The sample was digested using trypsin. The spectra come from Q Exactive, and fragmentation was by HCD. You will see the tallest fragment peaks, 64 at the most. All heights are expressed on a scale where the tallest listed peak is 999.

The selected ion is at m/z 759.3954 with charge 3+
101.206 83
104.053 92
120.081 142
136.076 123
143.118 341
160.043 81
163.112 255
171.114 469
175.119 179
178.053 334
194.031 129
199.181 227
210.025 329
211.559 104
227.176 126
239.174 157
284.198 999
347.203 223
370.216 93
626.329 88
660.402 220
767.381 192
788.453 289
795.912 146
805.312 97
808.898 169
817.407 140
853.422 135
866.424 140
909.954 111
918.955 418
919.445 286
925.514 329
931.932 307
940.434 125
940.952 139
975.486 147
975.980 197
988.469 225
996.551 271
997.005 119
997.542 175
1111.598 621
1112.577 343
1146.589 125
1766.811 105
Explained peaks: y(1) (175.12), y(3) (347.20), y(6) (660.40), y(7) (788.45), y(8) (925.51), y(9) (996.55), y(10) (1111.60), y(14)++ (817.41), y(16)++ (940.43), y(17)++ (997.01), b(2) (171.11), b(3) (284.20), b(14)++ (808.90), y(11)-NH3++ (626.33), y(15)-NH3++ (866.42), y(16)-NH3++ (931.93), y(17)-NH3++ (988.47), a(2) (143.12), internal LL-CO (199.18), internal LL (227.18), imm. M (104.05), imm. Y (136.08)
Possible sequences:
  GLLLMDTTYR[Deamidated]DAHQSLLATR 0.90
Mass error: +0.6 ppm
Matched intensity: 57%
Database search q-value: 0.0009
Order not shown by the fragments: G1-L2, M5-D6, T7-R10, S15-L17, A18-T19